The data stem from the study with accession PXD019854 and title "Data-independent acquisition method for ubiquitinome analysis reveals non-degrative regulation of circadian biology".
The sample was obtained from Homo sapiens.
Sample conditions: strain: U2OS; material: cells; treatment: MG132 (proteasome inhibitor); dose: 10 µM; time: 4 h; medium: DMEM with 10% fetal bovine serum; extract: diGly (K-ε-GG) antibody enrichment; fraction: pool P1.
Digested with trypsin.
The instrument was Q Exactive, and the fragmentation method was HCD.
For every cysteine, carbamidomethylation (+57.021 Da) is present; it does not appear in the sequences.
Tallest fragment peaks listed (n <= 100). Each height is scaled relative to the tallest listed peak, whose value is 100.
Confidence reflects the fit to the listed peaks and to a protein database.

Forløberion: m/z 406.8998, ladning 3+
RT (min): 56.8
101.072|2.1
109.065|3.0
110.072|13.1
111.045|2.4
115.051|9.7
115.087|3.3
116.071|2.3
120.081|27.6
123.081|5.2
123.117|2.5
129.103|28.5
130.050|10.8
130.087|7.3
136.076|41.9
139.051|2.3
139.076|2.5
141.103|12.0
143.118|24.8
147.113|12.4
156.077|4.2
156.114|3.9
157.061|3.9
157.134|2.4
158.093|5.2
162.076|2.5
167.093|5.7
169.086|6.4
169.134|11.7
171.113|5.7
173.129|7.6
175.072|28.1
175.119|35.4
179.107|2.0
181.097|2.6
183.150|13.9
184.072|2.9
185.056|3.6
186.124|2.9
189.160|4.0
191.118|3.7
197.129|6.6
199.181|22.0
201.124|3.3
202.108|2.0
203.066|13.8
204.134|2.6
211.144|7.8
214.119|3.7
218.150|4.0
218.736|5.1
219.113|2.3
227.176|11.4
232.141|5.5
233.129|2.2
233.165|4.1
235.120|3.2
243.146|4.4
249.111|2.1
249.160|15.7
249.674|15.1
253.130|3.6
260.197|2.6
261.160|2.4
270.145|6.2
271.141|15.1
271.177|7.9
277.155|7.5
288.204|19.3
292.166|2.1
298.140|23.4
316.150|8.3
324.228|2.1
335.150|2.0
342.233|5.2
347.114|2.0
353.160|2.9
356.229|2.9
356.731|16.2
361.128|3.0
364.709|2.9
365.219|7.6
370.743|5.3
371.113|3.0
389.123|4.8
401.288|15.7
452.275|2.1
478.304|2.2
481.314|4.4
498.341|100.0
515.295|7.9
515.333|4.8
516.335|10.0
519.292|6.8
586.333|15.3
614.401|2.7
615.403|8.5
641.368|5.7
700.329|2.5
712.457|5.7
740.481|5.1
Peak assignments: 498.34 = y4, 136.08 = imm. Y, 175.12 = y1, 175.07 = a2, 298.14 = b3-H2O, 288.20 = y2, 401.29 = y3, 249.67 = y4++, 203.07 = b2, 316.15 = b3, 271.18 = y2-NH3, 519.29 = internal LYK(+114.04), 370.74 = y5++, 158.09 = y1-NH3, 740.48 = y5, 481.31 = y4-NH3, 185.06 = b2-H2O, 452.28 = y6++, 324.23 = internal PIL
Peptide matches: {"DSLYK(+114.04)PILR": "99%"}
Chemical formula: C55H91N15O16
Monoisotopic mass: 1217.6768 Da
Precursor error: +0.6 ppm
Share of listed intensity explained: 40%
Cleavages seen: 7 of 8
From protein: Ribosome biogenesis protein BMS1 homolog (BMS1, Q14692)
Residues whose order the peaks leave open: D1-S2